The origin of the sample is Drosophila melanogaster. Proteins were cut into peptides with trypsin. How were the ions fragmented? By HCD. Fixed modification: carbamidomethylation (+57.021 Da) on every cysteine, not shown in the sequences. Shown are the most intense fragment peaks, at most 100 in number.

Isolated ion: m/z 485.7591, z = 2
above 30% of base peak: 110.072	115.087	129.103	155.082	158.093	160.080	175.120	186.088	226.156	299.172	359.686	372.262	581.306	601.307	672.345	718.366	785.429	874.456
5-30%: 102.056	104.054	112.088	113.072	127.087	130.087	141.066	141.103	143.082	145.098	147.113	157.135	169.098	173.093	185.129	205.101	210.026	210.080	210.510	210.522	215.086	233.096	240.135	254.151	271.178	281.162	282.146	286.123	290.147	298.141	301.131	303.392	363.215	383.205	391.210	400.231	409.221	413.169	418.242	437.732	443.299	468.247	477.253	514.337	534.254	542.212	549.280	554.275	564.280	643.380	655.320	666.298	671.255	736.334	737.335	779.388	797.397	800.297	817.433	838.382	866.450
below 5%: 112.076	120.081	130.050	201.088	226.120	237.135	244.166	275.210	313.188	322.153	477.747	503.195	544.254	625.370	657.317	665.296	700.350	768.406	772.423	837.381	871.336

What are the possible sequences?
{"NALANSPQR": "99%"}

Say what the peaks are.
Imm-R-NH3 = 112.088; a2 = 158.093; y1 = 175.120; b2 = 186.088; a3 = 271.178; b3-H2O = 281.162; b3-NH3 = 282.146; b3 = 299.172; y3-NH3 = 383.205; y3 = 400.231; y5 = 601.307; y6-NH3 = 655.320; y6 = 672.345; y7-NH3 = 768.406; y7 = 785.429
Probable second peptide in the scan: AAPAEDEEEAAPKK [z=3] - b2 = 143.082; y1 = 147.113; b3 = 240.135; y2 = 275.210; y3 = 372.262; y4 = 443.299; y5 = 514.337; y6 = 643.380; y7 = 772.423